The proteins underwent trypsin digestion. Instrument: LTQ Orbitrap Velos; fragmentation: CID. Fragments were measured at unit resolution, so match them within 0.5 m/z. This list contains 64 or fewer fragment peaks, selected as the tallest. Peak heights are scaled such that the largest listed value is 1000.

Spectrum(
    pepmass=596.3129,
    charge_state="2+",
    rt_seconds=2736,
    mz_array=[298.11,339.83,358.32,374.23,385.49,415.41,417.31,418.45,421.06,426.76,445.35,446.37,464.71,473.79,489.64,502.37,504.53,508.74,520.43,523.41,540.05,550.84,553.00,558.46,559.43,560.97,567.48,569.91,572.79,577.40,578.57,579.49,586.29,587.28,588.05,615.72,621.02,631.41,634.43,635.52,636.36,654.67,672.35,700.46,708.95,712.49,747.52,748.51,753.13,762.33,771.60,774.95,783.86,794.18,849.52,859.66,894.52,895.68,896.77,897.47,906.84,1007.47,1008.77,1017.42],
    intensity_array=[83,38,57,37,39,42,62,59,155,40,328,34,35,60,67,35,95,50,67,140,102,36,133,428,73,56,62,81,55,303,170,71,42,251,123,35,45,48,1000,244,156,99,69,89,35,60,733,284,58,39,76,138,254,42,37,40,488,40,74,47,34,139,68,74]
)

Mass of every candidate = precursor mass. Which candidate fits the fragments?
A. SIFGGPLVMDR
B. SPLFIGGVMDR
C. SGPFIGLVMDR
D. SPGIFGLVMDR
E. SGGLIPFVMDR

The answer is B. Counting the matched b and y ions gives 7 for A, 17 for B, 8 for C, 10 for D and 6 for E.

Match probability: 0.99
Annotation: y6 634.43 | y7 747.52 | y8 894.52 | b5 558.46 | b4 445.35 | y5 577.40 | y7 13C 748.51 | precursor-H2O++ 587.28 | y6 13C 635.52 | y10++ 553.00 | y9++ 504.53 | b8 771.60 | y4 520.43 | a4 417.31 | y8 13C 895.68 | y4-H2O 502.37 | b4 13C 446.37